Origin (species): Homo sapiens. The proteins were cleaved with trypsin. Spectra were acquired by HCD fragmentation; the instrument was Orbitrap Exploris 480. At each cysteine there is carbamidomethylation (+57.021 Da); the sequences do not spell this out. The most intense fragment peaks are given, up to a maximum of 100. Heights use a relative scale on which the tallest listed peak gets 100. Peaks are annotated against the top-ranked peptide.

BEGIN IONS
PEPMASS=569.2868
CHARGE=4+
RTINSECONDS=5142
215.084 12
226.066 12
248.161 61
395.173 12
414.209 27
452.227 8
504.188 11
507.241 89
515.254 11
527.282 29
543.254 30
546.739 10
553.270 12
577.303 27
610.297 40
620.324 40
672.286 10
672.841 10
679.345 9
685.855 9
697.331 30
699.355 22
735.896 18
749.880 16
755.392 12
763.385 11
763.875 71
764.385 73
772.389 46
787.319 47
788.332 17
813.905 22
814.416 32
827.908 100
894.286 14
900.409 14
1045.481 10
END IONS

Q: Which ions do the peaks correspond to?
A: 827.908 [b13^2]; 507.241 [y5]; 763.875 [b12^2]; 248.161 [y2]; 787.319 [b6]; 620.324 [y6]; 543.254 [b4]; 414.209 [b3]; 699.355 [b11^2]; 735.896 [y13-NH3^2]; 900.409 [b7]; 553.270 [y10^2]; 515.254 [a4]; 672.286 [b5]; 679.345 [y12-NH3^2]

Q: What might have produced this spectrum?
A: RQEEEDLLRVEEQLGSDTK
Confidence in the match: confident